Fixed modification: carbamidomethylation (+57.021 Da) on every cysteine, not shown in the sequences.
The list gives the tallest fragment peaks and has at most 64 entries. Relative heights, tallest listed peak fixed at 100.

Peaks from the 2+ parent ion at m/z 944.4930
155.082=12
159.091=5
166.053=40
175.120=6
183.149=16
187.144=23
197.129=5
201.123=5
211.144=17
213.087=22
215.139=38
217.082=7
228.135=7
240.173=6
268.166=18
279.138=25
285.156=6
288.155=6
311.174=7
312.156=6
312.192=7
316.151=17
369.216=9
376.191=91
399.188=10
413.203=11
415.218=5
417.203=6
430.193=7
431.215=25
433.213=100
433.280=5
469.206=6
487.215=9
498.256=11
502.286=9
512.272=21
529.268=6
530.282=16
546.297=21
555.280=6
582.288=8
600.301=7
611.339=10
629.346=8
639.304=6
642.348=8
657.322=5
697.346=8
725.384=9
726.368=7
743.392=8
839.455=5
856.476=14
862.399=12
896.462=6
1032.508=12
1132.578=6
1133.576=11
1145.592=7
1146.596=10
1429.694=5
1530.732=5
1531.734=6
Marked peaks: y1 (166.053); y2 (279.138); y3 (376.191); y4 (433.213); y5 (546.297); y9 (862.399); y11 (1032.508); y12 (1145.592); b2 (215.139); b4 (431.215); b5 (530.282); b6 (629.346); b7 (743.392); b8 (856.476); y3-64 (312.192); y4-64 (369.216); b2-18 (197.129); b4-18 (413.203); b5-18 (512.272); b6-18 (611.339); b7-18 (725.384); b7-17 (726.368); b8-17 (839.455); a2 (187.144); a5 (502.286); internal GP (155.082); internal PL-28 (183.149); internal PL (211.144); internal TD (217.082); internal NI (228.135); internal LGP (268.166); internal NIG (285.156); internal TDV (316.151); internal TDVV (415.218)
Possible peptides:
1. TITDVVNIGIGGSDLGPLM(+15.99) (near certain)
PTMs: oxidation on M19; Chemical formula: C81H138N20O29S; Share of listed intensity explained: 75%; Cleavages seen: 12 of 18; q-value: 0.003; Order taken from the database: T1-I2, T3-D4, G9-I10, G11-D14

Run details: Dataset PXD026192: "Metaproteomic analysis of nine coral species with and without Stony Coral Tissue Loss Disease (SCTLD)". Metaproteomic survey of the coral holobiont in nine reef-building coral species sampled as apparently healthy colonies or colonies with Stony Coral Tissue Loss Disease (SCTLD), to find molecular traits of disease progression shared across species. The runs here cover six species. The proteins were cleaved with trypsin. Analysis was carried out on Orbitrap Fusion Lumos.